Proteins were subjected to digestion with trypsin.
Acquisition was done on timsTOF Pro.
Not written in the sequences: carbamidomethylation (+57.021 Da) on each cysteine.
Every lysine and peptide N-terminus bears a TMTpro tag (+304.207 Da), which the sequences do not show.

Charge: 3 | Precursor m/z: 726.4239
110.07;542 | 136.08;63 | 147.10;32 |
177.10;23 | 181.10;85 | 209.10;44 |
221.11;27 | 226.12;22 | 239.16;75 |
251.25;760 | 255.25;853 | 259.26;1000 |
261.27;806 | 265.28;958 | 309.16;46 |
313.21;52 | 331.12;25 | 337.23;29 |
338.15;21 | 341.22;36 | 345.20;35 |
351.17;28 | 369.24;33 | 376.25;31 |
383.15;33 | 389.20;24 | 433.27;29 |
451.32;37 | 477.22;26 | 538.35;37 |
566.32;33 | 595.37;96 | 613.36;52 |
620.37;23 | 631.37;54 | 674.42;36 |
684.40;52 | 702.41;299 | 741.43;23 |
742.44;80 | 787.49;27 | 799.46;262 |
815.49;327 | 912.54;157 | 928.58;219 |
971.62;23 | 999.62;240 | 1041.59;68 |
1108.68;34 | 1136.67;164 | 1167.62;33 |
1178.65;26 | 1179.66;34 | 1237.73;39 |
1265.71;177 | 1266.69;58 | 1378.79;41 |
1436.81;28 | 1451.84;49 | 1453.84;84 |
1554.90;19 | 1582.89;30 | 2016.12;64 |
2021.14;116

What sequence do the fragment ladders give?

The precursor at m/z 726.4239 with charge 3+ has a neutral mass of 2176.250 Da.

y series, C-terminal end first, starting from the mass of water plus a proton (19.018):
y1 451.32: +432.30 = K(+304.21)
y2 538.35: +87.03 = S
y3 595.37: +57.02 = G
y4 742.44: +147.07 = F
y5 799.46: +57.02 = G
y6 912.54: +113.08 = L/I
y7 1041.59: +129.05 = E
y8 1178.65: +137.06 = H
From the last y ion up to MH+: 998.61 = a gap (residues unknown)

From the N-terminus, the b series, with one proton (1.007) as its origin:
b1 376.25: +375.24 = A with the terminal +304.21
b? 631.37: +255.12 = a gap (residues unknown)
b? 702.41: +71.04 = A
b? 815.49: +113.08 = L/I
b? 928.58: +113.09 = L/I
b? 999.62: +71.04 = A
b? 1136.67: +137.05 = H
b? 1265.71: +129.04 = E
b? 1378.79: +113.08 = L/I
b? 1582.89: +204.10 = possibly F + G
Taking water and the last b ion from MH+ leaves 576.36 = a gap (residues unknown)

Together the steps give A[255.12 Da]ALLAHELGFGSK, with each open stretch written as its mass. Each L may be isoleucine.

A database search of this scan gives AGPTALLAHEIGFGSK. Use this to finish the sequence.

255.12 Da is GPT, whose residues add up to 255.122.
Its calculated mass is 2176.250 Da, and the precursor gives 2176.250.

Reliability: confident
Fragment assignments: 451.32 y1, 538.35 y2, 595.37 y3, 742.44 y4, 799.46 y5, 912.54 y6, 1041.59 y7, 1178.65 y8, 376.25 b1, 631.37 b4, 702.41 b5, 815.49 b6, 928.58 b7, 999.62 b8, 1136.67 b9, 1265.71 b10, 1378.79 b11, 1582.89 b13, 613.36 b4-18, 684.40 b5-18, 674.42 a5, 787.49 a6, 971.62 a8, 1108.68 a9, 1554.90 a13, 338.15 int AHE, 110.07 imm H